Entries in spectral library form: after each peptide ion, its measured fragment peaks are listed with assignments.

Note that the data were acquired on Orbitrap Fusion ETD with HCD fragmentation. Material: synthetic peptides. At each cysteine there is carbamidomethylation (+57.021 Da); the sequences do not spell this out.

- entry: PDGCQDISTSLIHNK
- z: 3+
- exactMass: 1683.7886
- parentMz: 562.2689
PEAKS
673.2230 : 1.00 = b6
899.4892 : 0.51 = y8
398.2143 : 0.43 = y3
812.4644 : 0.33 = y7
120.0808 : 0.30
511.2967 : 0.27 = y4
711.4139 : 0.27 = y6
110.0714 : 0.23 = imm H
261.1545 : 0.23 = y2
477.2463 : 0.22
129.1024 : 0.21 = y1-H2O
743.3381 : 0.21
337.1158 : 0.20
464.7483 : 0.19
147.1128 : 0.19 = y1
136.0757 : 0.18
624.3834 : 0.17 = y5
191.1179 : 0.17
201.1228 : 0.15 = IS internal
795.3825 : 0.15 = y14^2+ 2nd isotope
658.3547 : 0.15
233.1283 : 0.13
556.6036 : 0.13 = precursor-NH3^3+
550.5993 : 0.13
437.1755 : 0.12
173.1288 : 0.11 = IS-CO internal
794.8839 : 0.11 = y14^2+ isotope
430.1386 : 0.11 = b4
794.3836 : 0.10 = y14^2+
657.6839 : 0.10
556.2718 : 0.10 = precursor-H2O^3+
804.4143 : 0.10
846.4360 : 0.10
450.2533 : 0.10 = y8^2+
379.6605 : 0.10
655.2167 : 0.10 = b6-H2O
447.1657 : 0.10
251.1504 : 0.10 = IH internal
558.2003 : 0.10 = b5
328.6041 : 0.10
END
Certainty: 0.99

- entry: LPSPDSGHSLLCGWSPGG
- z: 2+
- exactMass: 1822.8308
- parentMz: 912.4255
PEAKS
230.1134 : 1.00 = y3
317.1451 : 0.34 = y4
880.9212 : 0.24
130.0652 : 0.13
185.0922 : 0.13 = PS internal
991.4849 : 0.13 = b10
740.8539 : 0.10
1104.5590 : 0.10 = b11
798.3677 : 0.10
740.3574 : 0.08
1595.7114 : 0.08 = y16-H2O
155.0813 : 0.08 = PG internal
159.0915 : 0.08 = imm W
1594.7390 : 0.08 = b15
878.4070 : 0.07 = b9
157.0972 : 0.06 = PS-CO internal
211.1438 : 0.06 = b2
183.1490 : 0.06 = a2
791.3749 : 0.06 = b8
1508.6971 : 0.06 = b14 isotope
298.1765 : 0.06 = b3
1577.7411 : 0.06 = b15-H2O isotope
661.8157 : 0.05
741.3422 : 0.05
178.2229 : 0.05
1507.7108 : 0.05 = b14
1576.7267 : 0.05 = b15-H2O
1297.5659 : 0.05
1264.5957 : 0.04 = b12
797.8842 : 0.04 = b15^2+
1321.6226 : 0.04 = b13
496.2468 : 0.02 = b10^2+
752.8689 : 0.02
178.2040 : 0.02
904.4279 : 0.02
973.4663 : 0.02 = b10-H2O
491.1731 : 0.02 = CGWS internal
903.9466 : 0.02
632.8107 : 0.02 = b12^2+
724.3361 : 0.02
END
Certainty: 0.99

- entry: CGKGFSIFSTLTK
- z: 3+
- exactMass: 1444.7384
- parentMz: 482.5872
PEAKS
120.0807 : 1.00 = imm F
696.3921 : 0.92 = y6
549.3242 : 0.51 = y5
637.2756 : 0.51 = b6
294.1807 : 0.45
147.1129 : 0.34 = y1
129.1020 : 0.31 = y1-H2O
707.3503 : 0.28
619.2639 : 0.27 = b6-H2O
750.3564 : 0.22 = b7
361.6868 : 0.20
578.3074 : 0.17
410.7212 : 0.17
462.2958 : 0.17 = y4
248.1603 : 0.17 = y2
820.4397 : 0.16
110.0715 : 0.14
207.1127 : 0.13 = FS-CO internal
173.1286 : 0.13 = SI-CO internal
239.1381 : 0.12
130.0858 : 0.11 = y1-NH3
352.6802 : 0.11
348.6994 : 0.10 = y6^2+
464.2225 : 0.10
215.1378 : 0.09 = TL internal
201.1228 : 0.09 = SI internal
361.2430 : 0.09 = y3
318.1428 : 0.08
550.2429 : 0.07 = b5
779.4284 : 0.07
169.1330 : 0.07
310.1371 : 0.07 = b6-H2O^2+
235.1073 : 0.06 = FS internal
136.0753 : 0.04
809.4600 : 0.04
353.1758 : 0.04
305.1445 : 0.04
296.1365 : 0.04
276.1689 : 0.04
199.1801 : 0.04
END
Certainty: 0.99